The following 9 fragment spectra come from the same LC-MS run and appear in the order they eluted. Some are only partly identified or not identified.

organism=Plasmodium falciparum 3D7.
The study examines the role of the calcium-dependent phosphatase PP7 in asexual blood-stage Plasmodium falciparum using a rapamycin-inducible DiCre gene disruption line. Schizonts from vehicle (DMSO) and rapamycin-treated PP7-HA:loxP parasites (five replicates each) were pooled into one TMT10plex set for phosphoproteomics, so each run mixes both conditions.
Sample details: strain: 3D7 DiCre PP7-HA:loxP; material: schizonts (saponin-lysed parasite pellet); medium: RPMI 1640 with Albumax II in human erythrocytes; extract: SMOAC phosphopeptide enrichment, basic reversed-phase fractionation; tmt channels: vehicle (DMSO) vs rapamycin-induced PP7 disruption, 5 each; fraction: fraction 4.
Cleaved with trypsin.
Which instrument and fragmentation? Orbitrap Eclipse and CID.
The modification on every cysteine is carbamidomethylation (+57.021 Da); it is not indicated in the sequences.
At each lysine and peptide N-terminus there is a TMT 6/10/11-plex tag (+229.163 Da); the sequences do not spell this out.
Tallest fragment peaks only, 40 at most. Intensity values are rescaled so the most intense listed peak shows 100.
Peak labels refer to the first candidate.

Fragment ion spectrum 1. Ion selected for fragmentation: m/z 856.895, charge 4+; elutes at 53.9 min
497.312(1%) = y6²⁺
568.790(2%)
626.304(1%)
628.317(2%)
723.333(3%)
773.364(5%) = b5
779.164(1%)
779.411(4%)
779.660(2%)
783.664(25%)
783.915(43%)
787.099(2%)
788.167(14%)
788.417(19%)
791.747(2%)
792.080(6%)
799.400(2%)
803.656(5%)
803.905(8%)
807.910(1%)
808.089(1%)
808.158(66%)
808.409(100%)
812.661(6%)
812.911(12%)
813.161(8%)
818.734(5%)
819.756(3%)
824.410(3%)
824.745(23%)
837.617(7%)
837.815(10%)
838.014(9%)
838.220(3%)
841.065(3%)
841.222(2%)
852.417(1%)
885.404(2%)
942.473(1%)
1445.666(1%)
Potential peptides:
  EGQNDIHEYES(+79.97)ES(+79.97)S(+79.97)KHNIPRK | 30%
  EGQNDIHEY(+79.97)ES(+79.97)ES(+79.97)SKHNIPRK | 5%
  EGQNDIHEY(+79.97)ES(+79.97)ESS(+79.97)KHNIPRK | 5%
  EGQNDIHEY(+79.97)ESES(+79.97)S(+79.97)KHNIPRK | 5%
Positional isomers that this scan does not fully resolve.
Neutral mass: 3423.551 Da

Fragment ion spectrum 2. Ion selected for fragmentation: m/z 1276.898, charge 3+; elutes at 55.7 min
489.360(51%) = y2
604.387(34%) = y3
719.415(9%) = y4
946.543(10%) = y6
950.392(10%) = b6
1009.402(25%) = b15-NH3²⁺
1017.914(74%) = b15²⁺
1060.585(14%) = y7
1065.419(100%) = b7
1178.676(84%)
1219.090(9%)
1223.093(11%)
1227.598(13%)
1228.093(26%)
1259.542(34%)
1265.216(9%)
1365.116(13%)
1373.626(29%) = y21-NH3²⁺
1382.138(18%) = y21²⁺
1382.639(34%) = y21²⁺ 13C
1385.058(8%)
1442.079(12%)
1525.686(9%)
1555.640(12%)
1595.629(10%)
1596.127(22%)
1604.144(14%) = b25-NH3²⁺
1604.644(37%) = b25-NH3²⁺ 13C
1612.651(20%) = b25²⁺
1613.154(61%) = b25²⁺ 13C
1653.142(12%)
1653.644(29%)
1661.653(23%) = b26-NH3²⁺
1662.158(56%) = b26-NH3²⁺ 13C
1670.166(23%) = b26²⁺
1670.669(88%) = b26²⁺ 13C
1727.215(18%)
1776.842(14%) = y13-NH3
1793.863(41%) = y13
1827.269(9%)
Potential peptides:
  EECMGNDQNRNNNNDNNNNNYNNIDDIK at M+1 | 80%
Neutral mass: 3827.672 Da (M+1 peak)

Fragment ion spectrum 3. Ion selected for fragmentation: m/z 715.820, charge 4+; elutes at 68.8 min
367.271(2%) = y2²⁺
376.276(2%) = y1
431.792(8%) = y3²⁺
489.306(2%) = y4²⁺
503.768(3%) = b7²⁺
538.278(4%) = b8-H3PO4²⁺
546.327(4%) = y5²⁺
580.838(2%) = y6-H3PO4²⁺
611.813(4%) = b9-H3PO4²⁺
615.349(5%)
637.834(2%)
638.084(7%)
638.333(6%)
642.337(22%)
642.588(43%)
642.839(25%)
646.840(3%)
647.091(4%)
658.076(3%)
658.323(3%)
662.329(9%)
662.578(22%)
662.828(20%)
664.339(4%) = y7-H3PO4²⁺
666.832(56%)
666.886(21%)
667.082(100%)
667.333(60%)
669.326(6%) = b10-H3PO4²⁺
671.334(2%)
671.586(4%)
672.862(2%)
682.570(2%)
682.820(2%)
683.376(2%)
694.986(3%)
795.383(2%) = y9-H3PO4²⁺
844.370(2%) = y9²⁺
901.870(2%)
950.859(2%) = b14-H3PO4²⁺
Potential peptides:
  RNSFASNS(+79.97)FDS(+79.97)S(+79.97)NDEKK | 75%
  RNSFAS(+79.97)NSFDS(+79.97)S(+79.97)NDEKK | 10%
  RNS(+79.97)FASNSFDS(+79.97)S(+79.97)NDEKK | 5%
Positional isomers that this scan does not fully resolve.
Species: Plasmodium falciparum; Neutral mass: 2859.251 Da

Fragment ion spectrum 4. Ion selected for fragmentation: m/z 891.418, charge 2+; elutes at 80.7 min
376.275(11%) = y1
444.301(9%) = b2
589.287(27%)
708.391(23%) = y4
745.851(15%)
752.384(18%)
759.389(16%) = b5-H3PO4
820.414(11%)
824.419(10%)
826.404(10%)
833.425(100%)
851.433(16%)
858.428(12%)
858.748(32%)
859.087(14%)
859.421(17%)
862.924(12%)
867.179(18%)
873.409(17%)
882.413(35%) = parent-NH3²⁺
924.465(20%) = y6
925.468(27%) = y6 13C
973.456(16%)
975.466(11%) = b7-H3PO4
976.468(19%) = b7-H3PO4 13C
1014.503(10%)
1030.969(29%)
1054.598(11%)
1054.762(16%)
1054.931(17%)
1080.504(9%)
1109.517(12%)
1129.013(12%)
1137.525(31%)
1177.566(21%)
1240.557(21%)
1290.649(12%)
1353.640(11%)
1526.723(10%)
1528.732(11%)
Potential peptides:
  TIMS(+79.97)DTDMNSK at M+1 | 80%
Neutral mass: 1780.821 Da (M+1 peak)

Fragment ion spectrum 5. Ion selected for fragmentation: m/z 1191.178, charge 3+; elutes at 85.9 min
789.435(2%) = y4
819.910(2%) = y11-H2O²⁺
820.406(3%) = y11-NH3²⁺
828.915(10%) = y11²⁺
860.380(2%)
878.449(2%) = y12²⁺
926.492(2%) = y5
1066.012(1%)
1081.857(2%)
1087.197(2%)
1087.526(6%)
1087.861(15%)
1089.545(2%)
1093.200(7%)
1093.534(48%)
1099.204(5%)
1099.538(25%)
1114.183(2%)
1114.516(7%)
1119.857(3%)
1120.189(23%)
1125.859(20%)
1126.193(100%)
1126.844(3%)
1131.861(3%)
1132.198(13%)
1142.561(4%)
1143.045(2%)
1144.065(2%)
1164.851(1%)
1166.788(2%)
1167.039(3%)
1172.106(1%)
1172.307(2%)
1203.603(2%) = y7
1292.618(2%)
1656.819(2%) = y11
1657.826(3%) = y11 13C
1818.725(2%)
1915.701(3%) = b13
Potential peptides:
  NVNS(+79.97)S(+79.97)S(+79.97)NNREMNVPVQENYHSYYK | 70%
Neutral mass: 3570.512 Da

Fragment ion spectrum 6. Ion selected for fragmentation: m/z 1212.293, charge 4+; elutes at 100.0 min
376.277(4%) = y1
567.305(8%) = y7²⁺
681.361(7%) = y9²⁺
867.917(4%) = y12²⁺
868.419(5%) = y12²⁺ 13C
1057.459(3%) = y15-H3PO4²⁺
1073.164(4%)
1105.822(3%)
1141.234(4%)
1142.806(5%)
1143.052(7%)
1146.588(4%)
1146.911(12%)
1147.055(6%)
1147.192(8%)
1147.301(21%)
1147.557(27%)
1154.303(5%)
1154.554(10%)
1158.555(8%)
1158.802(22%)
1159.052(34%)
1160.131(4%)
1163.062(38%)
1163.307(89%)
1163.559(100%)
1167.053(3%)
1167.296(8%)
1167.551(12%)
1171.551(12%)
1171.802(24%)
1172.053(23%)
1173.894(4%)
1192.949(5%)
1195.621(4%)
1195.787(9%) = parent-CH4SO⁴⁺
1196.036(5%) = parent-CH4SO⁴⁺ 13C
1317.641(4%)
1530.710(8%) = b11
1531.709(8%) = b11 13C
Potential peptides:
  NENLLNENNMDNINM(+15.99)QEKS(+79.97)ET(+79.97)EEDLDLERDEDK at M+2 | 50%
  NENLLNENNM(+15.99)DNINMQEKS(+79.97)ET(+79.97)EEDLDLERDEDK at M+2 | 5%
Positional isomers that this scan does not fully resolve.
Neutral mass: 4845.143 Da (M+2 peak)

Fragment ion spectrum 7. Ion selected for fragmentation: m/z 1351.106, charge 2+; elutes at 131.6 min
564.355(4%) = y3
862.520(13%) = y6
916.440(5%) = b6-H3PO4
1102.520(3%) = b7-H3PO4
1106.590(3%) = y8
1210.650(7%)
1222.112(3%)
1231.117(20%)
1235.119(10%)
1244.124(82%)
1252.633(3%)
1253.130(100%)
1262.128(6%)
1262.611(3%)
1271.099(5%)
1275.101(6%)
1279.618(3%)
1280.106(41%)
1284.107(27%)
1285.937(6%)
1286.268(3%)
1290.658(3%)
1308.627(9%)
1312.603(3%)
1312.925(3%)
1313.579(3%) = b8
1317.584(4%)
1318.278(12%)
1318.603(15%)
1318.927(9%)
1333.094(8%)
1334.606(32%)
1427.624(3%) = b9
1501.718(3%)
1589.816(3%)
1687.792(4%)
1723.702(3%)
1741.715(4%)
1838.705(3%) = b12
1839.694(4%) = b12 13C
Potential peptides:
  LECNTS(+79.97)WINS(+79.97)EDNALSTK at M+1 | 60%
  LECNT(+79.97)SWINS(+79.97)EDNALSTK at M+1 | 25%
Positional isomers that this scan does not fully resolve.
Species: Plasmodium falciparum; Neutral mass: 2700.197 Da (M+1 peak)

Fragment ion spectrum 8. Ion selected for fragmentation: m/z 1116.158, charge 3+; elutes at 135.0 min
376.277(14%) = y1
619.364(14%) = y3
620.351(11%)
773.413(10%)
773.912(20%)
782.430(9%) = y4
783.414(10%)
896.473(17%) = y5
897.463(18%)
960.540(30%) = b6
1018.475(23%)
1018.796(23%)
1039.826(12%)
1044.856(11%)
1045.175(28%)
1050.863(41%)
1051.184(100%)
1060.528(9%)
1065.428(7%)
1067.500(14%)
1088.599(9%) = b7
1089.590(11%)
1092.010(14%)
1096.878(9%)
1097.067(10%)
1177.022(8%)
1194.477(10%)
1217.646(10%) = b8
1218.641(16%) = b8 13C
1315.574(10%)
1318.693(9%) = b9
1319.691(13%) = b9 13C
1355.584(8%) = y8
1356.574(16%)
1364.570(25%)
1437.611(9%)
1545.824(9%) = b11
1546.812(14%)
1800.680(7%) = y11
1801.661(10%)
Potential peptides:
  IFNQEVQETNIS(+79.97)DYS(+79.97)EYNYNEK at M+1 | 35%
  IFNQEVQETNIS(+79.97)DYS(+79.97)EYN(+0.98)YNEK | 20%
  IFNQEVQETNISDY(+79.97)S(+79.97)EYNYNEK at M+1 | 10%
  IFNQEVQETNIS(+79.97)DYSEY(+79.97)NYNEK at M+1 | 10%
Neutral mass: 3345.452 Da (M+1 peak)

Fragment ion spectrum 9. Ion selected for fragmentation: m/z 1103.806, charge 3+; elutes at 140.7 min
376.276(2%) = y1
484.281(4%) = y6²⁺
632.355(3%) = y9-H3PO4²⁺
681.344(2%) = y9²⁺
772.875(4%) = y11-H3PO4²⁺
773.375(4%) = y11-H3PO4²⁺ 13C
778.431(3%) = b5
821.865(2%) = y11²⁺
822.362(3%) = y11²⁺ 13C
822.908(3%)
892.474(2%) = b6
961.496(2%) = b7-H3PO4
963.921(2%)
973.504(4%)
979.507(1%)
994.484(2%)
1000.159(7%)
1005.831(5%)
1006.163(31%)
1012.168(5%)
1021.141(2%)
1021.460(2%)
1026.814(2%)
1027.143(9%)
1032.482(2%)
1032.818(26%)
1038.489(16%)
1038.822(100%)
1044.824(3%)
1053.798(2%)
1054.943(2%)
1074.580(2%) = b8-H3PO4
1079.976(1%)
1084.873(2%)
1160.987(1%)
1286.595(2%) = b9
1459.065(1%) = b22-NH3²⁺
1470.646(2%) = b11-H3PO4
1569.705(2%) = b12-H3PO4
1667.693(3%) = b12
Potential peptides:
  SYNALNS(+79.97)LNS(+79.97)DVS(+79.97)NNS(+79.97)ISRNSFK | 40%
  SYNALNS(+79.97)LNS(+79.97)DVS(+79.97)NNSISRNS(+79.97)FK | 15%
  SYNALNS(+79.97)LNS(+79.97)DVS(+79.97)NNSIS(+79.97)RNSFK | 15%
Positional isomers that this scan does not fully resolve.
Neutral mass: 3308.396 Da